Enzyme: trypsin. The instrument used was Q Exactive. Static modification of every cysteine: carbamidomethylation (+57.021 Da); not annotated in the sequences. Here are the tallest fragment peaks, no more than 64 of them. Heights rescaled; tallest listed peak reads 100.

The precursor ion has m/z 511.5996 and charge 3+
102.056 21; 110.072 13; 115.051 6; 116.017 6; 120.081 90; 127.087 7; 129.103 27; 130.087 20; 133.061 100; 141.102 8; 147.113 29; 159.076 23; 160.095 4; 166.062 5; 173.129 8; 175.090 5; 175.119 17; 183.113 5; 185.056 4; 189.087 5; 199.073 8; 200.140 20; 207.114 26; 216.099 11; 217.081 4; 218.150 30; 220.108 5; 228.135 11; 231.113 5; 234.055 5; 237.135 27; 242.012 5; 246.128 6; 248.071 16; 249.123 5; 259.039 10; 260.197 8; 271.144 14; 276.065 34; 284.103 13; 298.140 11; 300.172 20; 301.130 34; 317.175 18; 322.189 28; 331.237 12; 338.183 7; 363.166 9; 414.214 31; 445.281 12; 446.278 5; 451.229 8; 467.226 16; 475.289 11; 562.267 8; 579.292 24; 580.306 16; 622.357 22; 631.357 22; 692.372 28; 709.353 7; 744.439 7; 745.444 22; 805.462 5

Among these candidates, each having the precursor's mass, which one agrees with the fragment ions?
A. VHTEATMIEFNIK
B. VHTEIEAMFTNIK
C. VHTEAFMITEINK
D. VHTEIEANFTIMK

B.

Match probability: 99%
Matched peaks:
102.056: imm E
110.072: imm H
120.081: imm F
129.103: y1-H2O
130.087: y1-NH3
147.113: y1
237.135: b2
260.197: y2
338.183: b3
363.166: int(FTN)
467.226: b4
475.289: y4
580.306: b5
622.357: y5
709.353: b6
Further peaks fit a co-eluting peptide: DCLWNIAK, charge 2, m/z 510.26; its peaks: y2 218.150, b2 276.065, y3 331.237, y4 445.281, y5 631.357, y6 744.439